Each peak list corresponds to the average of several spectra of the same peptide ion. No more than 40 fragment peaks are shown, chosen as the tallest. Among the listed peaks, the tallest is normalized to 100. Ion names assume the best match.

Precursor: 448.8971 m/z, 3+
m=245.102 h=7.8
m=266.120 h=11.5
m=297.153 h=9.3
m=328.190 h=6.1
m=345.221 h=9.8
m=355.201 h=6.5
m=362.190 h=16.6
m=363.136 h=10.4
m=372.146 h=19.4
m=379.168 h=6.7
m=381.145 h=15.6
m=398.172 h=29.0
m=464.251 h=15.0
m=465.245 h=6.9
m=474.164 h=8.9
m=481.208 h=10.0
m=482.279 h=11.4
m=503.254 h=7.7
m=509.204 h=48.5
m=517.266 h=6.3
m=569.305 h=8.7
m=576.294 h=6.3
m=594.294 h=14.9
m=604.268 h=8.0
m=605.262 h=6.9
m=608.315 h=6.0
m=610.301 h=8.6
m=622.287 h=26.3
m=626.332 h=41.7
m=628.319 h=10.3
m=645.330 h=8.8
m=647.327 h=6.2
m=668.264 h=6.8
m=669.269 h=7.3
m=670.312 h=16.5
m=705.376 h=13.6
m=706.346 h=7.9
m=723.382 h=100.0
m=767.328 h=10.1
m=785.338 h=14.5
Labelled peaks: y3 345.221 | y4 482.279 | y5 569.305 | y6 626.332 | y7 723.382 | y7^2 362.190 | b2 266.120 | b3 381.145 | b4 509.204 | b5 622.287 | y3-NH3 328.190 | y4-NH3 465.245 | y6-H2O 608.315 | y7-H2O 705.376 | y7-NH3 706.346 | b3-H2O 363.136 | b5-H2O 604.268 | b5-NH3 605.262 | a4 481.208 | a5 594.294 | internal-QDQ 372.146 | internal-PGSH 379.168
Candidate: HQDQLPGSHIGR (prob. 99%)
Mods: none; Elemental formula: C56H89N21O18; Explained intensity: 69%; Order not fixed by the main ion series: H1-Q2, I10-R12

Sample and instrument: Source organism: Zea mays. Precursor fragmentation: CID.